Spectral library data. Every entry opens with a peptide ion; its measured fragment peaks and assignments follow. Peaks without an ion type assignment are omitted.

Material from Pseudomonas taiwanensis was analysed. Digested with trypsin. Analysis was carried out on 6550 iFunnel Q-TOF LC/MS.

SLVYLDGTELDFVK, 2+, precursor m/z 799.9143
72.081   27.8 = imm. V, 73.083   5.8 = imm. V isotope, 86.096   11.6 = imm. L/I, 136.075   19.1 = imm. Y, 147.112   5.1 = y1+, 159.075   2.6 = internal GT
173.128   27.7 = a2+, 201.123   100.0 = b2+, 235.143   16.9 = internal VY-CO, 246.181   8.6 = y2+, 263.140   12.9 = internal VY, 300.192   55.8 = b3+
392.179   3.1 = internal YLD, 393.246   6.9 = y3+, 401.202   2.6 = internal GTEL, 435.258   5.4 = a4+, 445.246   5.1 = b4-H2O+, 463.254   11.4 = b4+
548.341   4.8 = a5+, 558.327   7.2 = b5-H2O+, 576.336   7.2 = b5+, 621.355   5.1 = y5+, 691.370   7.5 = b6+, 699.865   5.9 = y12++
750.402   3.0 = y6+, 851.455   2.8 = y7+, 908.473   11.8 = y8+, 1023.500   37.3 = y9+, 1136.587   25.7 = y10+, 1299.646   15.9 = y11+
1398.707   6.3 = y12+
Conf.: 0.99

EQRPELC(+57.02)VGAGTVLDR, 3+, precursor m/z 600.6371
70.064   17.1 = imm. P, 72.080   100.0 = imm. V, 86.095   86.9 = imm. L/I, 133.042   40.9 = imm. C(cam), 175.117   14.0 = y1+, 357.201   12.5 = y7-H2O++
385.710   9.5 = y8-H2O++, 386.214   16.4 = a3+, 457.214   30.4 = b7++, 502.300   11.9 = y4+, 506.744   24.9 = b8++, 535.263   15.0 = b9++
640.309   7.7 = b5+, 660.369   36.3 = y6+, 731.402   12.3 = y7+, 735.384   10.5 = b6-H2O+, 753.391   10.7 = b6+, 788.424   36.5 = y8+
887.495   8.9 = y9+, 913.424   17.4 = b7+
Conf.: 0.99

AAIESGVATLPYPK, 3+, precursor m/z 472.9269
70.065   11.1 = imm. P, 72.080   35.6 = imm. V, 74.059   9.1 = y1++, 86.096   100.0 = imm. L/I, 115.086   11.8 = a2+, 129.101   7.2 = y1-H2O+
136.076   4.6 = imm. Y, 197.126   4.1 = internal TL-H2O, 215.140   8.5 = internal TL, 226.154   3.2 = y2-H2O+, 244.165   33.5 = y2+, 385.204   4.6 = b4+
386.217   2.9 = y7-H2O++, 387.186   3.2 = internal IESG, 407.228   2.9 = y3+, 464.270   3.0 = y9-H2O++, 504.283   19.8 = y4+, 511.248   4.2 = b6-H2O+
617.362   7.4 = y5+, 628.327   8.7 = b7+, 718.413   6.3 = y6+, 771.441   3.5 = y7-H2O+, 789.448   4.5 = y7+, 800.419   4.1 = b9+
Conf.: 0.99

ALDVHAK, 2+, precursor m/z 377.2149
84.079   4.6 = imm. K-NH3, 86.096   69.8 = imm. L/I, 101.107   4.2 = imm. K, 110.071   26.5 = imm. H, 130.085   4.9 = y1-NH3+, 147.112   3.7 = y1+
157.135   100.0 = a2+, 185.128   35.0 = b2+, 186.129   3.6 = b2+ isotope, 218.150   6.0 = y2+, 229.116   4.0 = internal LD, 237.136   1.9 = internal VH
300.157   2.0 = b3+, 332.690   2.5 = y6-H2O++, 341.698   12.2 = y6++, 352.160   23.6 = internal DVH, 355.209   7.1 = y3+, 423.196   8.2 = internal DVHA
454.279   13.1 = y4+, 536.278   2.1 = b5+, 569.304   62.9 = y5+, 682.387   6.2 = y6+
Conf.: 0.99

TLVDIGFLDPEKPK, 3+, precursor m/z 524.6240
70.065   15.4 = imm. P, 72.081   18.7 = imm. V, 74.059   14.5 = y1++, 84.045   9.3 = imm. E-H2O, 86.096   100.0 = imm. L/I, 102.054   4.9 = imm. E
120.080   16.9 = imm. F, 129.102   21.0 = y1-H2O+, 187.144   93.9 = a2+, 205.096   4.0 = internal GF, 215.136   62.4 = b2+, 227.104   5.1 = internal PE
244.163   10.5 = y2+, 299.677   4.3 = y5++, 355.196   5.3 = internal PEK, 385.207   6.3 = internal VDIG, 429.234   11.9 = b4+, 487.269   6.0 = y8++
490.942   3.2 = y13+++, 572.325   5.5 = y10++, 598.356   17.9 = y5+, 629.838   10.5 = y11++, 679.374   39.6 = y12++, 713.380   12.9 = y6+
735.914   5.7 = y13++, 826.465   9.3 = y7+, 973.531   3.7 = y8+, 974.524   3.8 = b9+, 1030.558   3.5 = y9+
Conf.: 0.99